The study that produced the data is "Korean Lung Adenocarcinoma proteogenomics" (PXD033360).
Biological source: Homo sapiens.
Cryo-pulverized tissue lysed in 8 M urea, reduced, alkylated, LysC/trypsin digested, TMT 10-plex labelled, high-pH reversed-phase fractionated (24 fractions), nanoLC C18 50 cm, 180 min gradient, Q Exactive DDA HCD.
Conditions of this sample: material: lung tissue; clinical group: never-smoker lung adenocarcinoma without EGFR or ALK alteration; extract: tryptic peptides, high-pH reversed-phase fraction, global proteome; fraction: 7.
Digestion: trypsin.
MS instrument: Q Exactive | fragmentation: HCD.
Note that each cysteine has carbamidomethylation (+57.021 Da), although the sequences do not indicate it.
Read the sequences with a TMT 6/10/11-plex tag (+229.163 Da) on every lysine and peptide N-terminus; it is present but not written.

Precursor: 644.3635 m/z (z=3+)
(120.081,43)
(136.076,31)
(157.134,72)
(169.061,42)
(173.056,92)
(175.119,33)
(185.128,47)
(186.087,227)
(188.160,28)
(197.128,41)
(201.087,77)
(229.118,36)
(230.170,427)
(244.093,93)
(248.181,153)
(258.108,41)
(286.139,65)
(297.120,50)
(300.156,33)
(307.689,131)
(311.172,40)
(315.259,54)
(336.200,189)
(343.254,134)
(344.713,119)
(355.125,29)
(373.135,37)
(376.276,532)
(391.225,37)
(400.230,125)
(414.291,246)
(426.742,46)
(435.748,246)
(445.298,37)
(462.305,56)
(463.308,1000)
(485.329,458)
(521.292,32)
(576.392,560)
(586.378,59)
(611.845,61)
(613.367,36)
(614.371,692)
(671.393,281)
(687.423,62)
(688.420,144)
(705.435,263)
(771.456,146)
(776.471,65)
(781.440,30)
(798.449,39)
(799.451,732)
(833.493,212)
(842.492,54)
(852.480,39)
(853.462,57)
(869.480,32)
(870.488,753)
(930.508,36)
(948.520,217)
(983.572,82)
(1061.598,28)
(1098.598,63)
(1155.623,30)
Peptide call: LAAEGQAIDGAELSK (very strong, 99%)
PTMs: only the fixed ones
Calculated mass: 1930.0777 Da
Matched intensity: 82%
Cleavages seen: 14 of 14
From protein: WD repeat-containing protein 37 (WDR37, Q9Y2I8)
Protein positions: 90-104
Protein's organism: Homo sapiens
Order taken from the database: none
Fragment assignments:
ion	m/z
y2	463.308
b7	870.488
b6	799.451
b4	614.371
y3	576.392
y1	376.276
b3	485.329
whole tag	230.170
b5	671.393
y4	705.435
b2	414.291
internal GQ	186.087
y7	948.520
y6	833.493
a6	771.456
b1	343.254
internal DGA	244.093
internal DG	173.056
b8	983.572
internal AE	201.087
internal AI-CO	157.134
internal IDG	286.139
y5	776.471
b9	1098.598
y4-H2O	687.423
a4	586.378
b7-NH3	853.462
a7	842.492
a1	315.259
internal AI	185.128
internal AEG	258.108
b7-H2O	852.480
internal DGAE	373.135
y2-H2O	445.298
internal ID	229.118
y7-H2O	930.508
internal AID	300.156
b6-H2O	781.440
b10	1155.623
y8	1061.598